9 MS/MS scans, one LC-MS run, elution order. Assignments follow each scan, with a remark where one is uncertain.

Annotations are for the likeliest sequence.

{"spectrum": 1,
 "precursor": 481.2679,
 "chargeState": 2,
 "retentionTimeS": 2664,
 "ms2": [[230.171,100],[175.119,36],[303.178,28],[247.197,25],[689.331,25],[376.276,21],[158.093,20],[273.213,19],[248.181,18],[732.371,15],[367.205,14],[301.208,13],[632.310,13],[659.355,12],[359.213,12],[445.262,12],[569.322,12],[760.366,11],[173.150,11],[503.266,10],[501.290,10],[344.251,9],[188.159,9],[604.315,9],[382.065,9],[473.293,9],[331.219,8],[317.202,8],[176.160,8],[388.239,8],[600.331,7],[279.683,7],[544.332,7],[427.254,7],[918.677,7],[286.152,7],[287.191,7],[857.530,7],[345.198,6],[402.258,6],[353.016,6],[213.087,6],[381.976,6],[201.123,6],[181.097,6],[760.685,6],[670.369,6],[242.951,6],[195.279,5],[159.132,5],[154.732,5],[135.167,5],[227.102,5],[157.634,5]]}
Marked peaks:
175.119: y1
303.178: y2
301.208: b1
388.239: b2
445.262: b3
544.332: b4
659.355: b5
158.093: y1-NH3
286.152: y2-NH3
427.254: b3-H2O
273.213: a1
230.171: cleaved tag
Putative peptide: [TMT6plex]-ASGVDQR (80%)

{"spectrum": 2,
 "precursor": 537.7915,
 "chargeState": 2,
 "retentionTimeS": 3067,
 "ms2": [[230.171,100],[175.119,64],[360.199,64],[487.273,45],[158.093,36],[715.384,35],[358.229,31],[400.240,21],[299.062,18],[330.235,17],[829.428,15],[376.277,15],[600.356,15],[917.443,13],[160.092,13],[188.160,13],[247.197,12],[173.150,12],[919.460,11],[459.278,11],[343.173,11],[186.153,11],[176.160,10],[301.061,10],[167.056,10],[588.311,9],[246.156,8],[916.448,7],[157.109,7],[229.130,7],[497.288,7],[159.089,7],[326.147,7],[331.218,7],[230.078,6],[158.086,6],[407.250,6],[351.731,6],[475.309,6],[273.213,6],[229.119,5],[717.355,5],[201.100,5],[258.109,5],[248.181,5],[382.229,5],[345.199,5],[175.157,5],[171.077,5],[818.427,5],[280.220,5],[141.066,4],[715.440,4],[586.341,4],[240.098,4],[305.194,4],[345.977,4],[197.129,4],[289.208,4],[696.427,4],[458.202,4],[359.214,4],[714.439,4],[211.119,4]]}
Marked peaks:
175.119: y1
246.156: y2
360.199: y3
588.311: y5
717.355: y6
358.229: b1
487.273: b2
600.356: b3
715.384: b4
829.428: b5
157.109: y1-H2O
158.093: y1-NH3
229.130: y2-NH3
343.173: y3-NH3
458.202: y4-NH3
330.235: a1
459.278: a2
229.119: int ID
230.078: int DN
230.171: cleaved tag
Putative peptide: [TMT6plex]-QEIDNAR (85%)

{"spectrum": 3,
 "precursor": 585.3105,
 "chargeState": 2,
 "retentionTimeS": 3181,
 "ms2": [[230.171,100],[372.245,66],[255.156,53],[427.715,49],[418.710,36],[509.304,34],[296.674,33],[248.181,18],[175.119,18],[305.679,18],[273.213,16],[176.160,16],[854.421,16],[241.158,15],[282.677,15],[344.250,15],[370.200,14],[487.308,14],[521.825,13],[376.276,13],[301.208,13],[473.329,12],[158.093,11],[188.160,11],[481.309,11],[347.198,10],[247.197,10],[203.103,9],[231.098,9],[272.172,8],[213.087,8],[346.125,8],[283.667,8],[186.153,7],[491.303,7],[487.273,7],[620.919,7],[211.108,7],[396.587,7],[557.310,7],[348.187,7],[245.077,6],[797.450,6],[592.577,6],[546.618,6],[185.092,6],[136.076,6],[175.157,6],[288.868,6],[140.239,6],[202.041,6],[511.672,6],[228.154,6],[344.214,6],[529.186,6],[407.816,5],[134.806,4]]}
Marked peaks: no ion series assigned
Putative peptide: none found

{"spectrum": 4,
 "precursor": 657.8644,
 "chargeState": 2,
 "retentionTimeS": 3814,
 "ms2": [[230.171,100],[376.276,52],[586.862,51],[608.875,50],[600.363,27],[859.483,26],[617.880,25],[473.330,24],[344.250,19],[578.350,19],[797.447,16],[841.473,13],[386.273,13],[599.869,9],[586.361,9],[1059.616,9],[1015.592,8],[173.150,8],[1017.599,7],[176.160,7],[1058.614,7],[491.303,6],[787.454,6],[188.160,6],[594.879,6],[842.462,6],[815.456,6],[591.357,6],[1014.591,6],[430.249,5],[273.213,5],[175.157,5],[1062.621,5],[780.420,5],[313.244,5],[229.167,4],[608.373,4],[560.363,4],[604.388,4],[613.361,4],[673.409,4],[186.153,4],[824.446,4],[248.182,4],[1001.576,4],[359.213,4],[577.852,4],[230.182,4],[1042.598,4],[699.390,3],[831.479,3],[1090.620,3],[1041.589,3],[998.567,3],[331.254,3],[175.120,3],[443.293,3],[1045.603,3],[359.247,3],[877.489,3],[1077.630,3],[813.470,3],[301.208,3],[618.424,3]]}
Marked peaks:
376.276: y1
491.303: y2
604.388: y3
386.273: b1
443.293: b2
359.247: y1-NH3
673.409: y4-H3PO4
831.479: y6-H3PO4
613.361: b4-H3PO4
841.473: b6-H3PO4
608.875: prec-H3PO4^2+
230.171: cleaved tag
Putative peptide: [TMT6plex]-RGTS[Phospho]LDK[TMT6plex] (85%) or [TMT6plex]-RGT[Phospho]SLDK[TMT6plex] (5%)

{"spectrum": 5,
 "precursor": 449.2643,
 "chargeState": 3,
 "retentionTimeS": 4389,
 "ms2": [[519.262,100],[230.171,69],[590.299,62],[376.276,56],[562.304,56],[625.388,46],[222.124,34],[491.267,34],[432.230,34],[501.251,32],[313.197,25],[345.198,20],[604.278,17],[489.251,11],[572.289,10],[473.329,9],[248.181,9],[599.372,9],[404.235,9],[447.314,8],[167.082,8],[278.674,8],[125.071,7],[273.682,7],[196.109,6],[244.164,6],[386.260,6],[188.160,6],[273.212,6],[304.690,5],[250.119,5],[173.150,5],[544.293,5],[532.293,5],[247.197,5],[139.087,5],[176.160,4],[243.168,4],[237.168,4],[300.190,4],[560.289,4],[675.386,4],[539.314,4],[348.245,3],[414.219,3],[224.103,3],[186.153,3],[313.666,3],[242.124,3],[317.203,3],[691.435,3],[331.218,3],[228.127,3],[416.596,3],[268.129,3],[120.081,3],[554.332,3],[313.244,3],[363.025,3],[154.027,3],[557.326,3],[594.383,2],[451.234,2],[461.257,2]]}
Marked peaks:
376.276: y1
473.329: y2
237.168: y2^2+
345.198: b1
432.230: b2
519.262: b3
414.219: b2-H2O
501.251: b3-H2O
317.203: a1
404.235: a2
491.267: a3
230.171: cleaved tag
Putative peptide: [TMT6plex]-DSSPGSLPK[TMT6plex] (35%)

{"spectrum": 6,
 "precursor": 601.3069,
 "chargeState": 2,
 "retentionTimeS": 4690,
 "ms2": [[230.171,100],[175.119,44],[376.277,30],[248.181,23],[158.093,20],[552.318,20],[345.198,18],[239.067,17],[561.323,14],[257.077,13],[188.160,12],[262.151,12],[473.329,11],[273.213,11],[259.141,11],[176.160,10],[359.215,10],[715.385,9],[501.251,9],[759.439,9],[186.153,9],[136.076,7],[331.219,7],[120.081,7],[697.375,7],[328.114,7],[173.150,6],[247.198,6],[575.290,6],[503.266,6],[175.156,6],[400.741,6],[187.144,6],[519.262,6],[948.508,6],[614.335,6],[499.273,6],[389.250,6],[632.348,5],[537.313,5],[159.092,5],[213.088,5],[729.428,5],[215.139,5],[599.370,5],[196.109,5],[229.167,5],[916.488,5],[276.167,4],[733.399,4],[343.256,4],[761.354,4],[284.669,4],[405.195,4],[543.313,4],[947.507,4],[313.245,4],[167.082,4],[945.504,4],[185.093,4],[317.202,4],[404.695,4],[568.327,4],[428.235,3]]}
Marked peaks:
175.119: y1
276.167: y2
389.250: y3
345.198: b1
519.262: b3
632.348: b4
158.093: y1-NH3
259.141: y2-NH3
759.439: y7-H3PO4
501.251: b3-H2O
614.335: b4-H2O
715.385: b5-H3PO4
317.202: a1
552.318: prec-H3PO4^2+
230.171: cleaved tag
Putative peptide: [TMT6plex]-DSSLT[Phospho]LTR (85%)

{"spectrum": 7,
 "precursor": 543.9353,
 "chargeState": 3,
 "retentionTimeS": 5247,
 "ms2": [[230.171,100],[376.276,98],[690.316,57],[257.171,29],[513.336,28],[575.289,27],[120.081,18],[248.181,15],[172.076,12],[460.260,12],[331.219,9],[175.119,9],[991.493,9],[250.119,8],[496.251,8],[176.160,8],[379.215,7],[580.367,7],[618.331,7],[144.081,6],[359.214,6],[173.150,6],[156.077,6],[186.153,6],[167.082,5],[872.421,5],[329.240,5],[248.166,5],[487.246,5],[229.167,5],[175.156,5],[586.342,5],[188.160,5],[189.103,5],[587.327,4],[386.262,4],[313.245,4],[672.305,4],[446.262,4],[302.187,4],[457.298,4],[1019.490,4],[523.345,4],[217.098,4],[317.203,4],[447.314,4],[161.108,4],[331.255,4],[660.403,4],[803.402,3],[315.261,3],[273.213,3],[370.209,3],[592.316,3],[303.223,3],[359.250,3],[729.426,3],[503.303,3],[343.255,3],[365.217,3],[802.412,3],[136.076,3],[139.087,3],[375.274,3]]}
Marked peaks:
376.276: y1
513.336: y2
257.171: y2^2+
660.403: y3
331.219: b1
460.260: b2
575.289: b3
690.316: b4
803.402: b5
359.250: y1-NH3
729.426: y4-H3PO4
365.217: y4-H3PO4^2+
672.305: b4-H2O
872.421: b6-H3PO4
1019.490: b7-H3PO4
303.223: a1
120.081: imm. F
230.171: cleaved tag
Putative peptide: [TMT6plex]-TEDDLS[Phospho]FHK[TMT6plex] (98%)

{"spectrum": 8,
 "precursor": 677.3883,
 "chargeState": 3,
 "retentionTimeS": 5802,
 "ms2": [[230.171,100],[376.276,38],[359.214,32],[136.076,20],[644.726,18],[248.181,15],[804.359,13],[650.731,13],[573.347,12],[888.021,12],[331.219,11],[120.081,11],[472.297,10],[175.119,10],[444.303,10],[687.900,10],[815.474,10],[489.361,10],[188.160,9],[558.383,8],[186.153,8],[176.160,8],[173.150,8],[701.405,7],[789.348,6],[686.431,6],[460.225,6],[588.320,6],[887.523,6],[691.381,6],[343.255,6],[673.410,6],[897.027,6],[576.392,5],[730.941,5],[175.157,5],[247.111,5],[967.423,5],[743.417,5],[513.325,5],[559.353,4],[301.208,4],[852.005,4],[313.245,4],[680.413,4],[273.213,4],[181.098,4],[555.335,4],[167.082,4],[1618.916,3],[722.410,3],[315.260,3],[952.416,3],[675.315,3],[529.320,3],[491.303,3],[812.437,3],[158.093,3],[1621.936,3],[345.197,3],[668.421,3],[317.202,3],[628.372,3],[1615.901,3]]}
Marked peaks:
376.276: y1
489.361: y2
359.214: b1
472.297: b2
573.347: b3
686.431: b4
815.474: b5
687.900: b8^2+
558.383: y3-H3PO4
673.410: y4-H3PO4
559.353: y6-H3PO4^2+
680.413: y8-H3PO4^2+
730.941: y9-H3PO4^2+
555.335: b3-H2O
668.421: b4-H2O
722.410: b9-H3PO4^2+
331.219: a1
444.303: a2
644.726: prec-H3PO4^3+
230.171: cleaved tag
Putative peptide: [TMT6plex]-EITLESK[TMT6plex]DS[Phospho]IK[TMT6plex] (80%) or [TMT6plex]-EITLES[Phospho]K[TMT6plex]DSIK[TMT6plex] (15%)

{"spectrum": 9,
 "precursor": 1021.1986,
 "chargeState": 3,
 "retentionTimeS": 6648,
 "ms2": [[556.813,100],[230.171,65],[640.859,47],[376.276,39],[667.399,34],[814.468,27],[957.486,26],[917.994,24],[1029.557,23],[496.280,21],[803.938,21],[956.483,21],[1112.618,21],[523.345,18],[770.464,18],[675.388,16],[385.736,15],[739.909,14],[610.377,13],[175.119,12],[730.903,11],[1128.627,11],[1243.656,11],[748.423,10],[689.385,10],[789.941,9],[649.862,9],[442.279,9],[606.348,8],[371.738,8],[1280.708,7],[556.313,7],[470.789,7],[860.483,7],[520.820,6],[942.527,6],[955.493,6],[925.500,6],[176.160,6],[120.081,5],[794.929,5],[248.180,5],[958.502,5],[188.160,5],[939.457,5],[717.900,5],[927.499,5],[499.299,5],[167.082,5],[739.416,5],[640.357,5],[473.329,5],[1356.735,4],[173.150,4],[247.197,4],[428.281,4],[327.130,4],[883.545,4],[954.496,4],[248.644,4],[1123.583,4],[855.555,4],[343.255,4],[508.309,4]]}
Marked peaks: no ion series assigned
Putative peptide: no peptide assigned

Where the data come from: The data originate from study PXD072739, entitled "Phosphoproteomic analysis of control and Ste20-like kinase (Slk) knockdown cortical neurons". The sample material stems from Mus musculus. The study asks which phosphorylation sites in mouse cortical neurons depend on the kinase SLK. Cultured neurons were transduced with control or shRNA against Slk lentivirus (5 replicates each), TMT10plex-labelled, combined, phospho-enriched and fractionated, so each run holds all conditions mixed. Sample conditions: material: cultured cortical neurons; time: 14-15 days in vitro; medium: Basal Medium Eagle with B-27, FBS, glucose, L-glutamine; extract: phosphopeptide enrichment; mixed conditions: control vector (channels 126-128C) and Slk knockdown shRNA (channels 129N-131). The proteins underwent trypsin digestion. The mass spectrometer used was Q Exactive, with HCD as the fragmentation method.